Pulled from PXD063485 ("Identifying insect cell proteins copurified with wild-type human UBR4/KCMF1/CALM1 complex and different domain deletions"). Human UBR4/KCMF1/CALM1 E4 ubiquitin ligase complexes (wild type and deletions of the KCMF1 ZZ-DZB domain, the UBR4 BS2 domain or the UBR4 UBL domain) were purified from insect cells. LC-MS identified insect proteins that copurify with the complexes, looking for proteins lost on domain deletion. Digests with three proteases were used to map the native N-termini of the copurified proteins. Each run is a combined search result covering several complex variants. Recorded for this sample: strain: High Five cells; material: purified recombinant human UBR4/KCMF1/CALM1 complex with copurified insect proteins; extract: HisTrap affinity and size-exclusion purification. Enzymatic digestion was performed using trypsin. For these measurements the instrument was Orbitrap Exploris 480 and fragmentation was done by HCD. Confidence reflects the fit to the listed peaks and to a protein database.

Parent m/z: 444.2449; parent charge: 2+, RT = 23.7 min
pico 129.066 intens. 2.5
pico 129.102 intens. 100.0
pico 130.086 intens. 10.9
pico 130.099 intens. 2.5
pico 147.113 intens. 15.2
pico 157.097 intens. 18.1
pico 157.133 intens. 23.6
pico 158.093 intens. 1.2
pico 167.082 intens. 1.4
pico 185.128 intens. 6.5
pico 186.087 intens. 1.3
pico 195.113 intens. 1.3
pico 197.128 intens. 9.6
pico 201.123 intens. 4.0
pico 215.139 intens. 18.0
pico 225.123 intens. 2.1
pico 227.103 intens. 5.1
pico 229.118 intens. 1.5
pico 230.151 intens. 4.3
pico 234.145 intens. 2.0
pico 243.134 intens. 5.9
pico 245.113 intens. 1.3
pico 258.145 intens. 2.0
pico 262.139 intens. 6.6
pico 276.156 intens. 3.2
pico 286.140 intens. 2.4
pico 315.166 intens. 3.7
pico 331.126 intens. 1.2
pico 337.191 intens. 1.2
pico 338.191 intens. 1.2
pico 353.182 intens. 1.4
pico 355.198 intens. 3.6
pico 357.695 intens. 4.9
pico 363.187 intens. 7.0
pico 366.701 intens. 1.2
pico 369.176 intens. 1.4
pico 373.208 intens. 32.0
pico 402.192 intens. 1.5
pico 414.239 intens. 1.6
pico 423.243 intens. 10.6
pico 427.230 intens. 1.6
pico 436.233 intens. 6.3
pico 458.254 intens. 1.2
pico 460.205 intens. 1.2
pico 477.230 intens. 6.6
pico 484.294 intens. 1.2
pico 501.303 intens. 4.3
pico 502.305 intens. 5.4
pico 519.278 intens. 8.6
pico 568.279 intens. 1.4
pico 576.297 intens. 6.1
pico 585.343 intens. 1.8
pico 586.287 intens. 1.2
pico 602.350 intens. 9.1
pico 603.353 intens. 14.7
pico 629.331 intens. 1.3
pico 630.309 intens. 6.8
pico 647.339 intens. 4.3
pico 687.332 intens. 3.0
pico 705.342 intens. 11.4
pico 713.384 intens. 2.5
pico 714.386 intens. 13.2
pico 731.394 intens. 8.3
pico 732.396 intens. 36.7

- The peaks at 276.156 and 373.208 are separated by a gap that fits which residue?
  The difference is 97.052, which corresponds to proline (P), residue mass 97.053.

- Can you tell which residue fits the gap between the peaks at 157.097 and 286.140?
  It works out to 129.043, which fits glutamate (E) (residue mass 129.043).

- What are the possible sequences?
  [+43.0058]-IETKPEK
Estimated confidence: strong

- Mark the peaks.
    129.102 a1
  130.086 y1-NH3
  147.113 y1
  157.097 b1
  227.103 int PE
  230.151 int TK
  258.145 b4²⁺
  276.156 y2
  286.140 b2
  355.198 y3-H2O
  369.176 b3-H2O
  373.208 y3
  501.303 y4
  602.350 y5
  713.384 y6-H2O
  731.394 y6